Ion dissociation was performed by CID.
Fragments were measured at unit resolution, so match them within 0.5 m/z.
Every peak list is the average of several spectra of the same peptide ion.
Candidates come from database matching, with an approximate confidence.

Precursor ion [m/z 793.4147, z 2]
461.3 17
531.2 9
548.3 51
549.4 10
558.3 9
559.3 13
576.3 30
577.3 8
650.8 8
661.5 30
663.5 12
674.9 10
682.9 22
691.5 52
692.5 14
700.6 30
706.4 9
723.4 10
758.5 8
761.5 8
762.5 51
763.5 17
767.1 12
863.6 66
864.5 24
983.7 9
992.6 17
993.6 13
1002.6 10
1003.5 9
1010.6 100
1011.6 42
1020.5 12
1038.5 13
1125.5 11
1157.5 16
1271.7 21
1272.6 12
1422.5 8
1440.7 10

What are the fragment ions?
y4 461.3, y5 548.3, y5 isotope 549.4, b5-H2O 558.3, b5-NH3 559.3, b5 576.3, b5 isotope 577.3, y6 661.5, y12-H2O++ 691.5, y12++ 700.6, b6-NH3 706.4, b6 723.4, y7 762.5, y7 isotope 763.5, y8 863.6, y8 isotope 864.5, y9-H2O 992.6, y9 1010.6, y9 isotope 1011.6, b9-H2O 1020.5, b9 1038.5, b10 1125.5, y10 1157.5, y11 1271.7, y11 isotope 1272.6

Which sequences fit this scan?
1. SVQNFFTTLSNTVK (99%)

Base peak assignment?
Ion y9 is the peak at m/z 1010.6: the last 9 residues (FTTLSNTVK), charge 1+.

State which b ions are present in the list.
b5, b6, b9 and b10.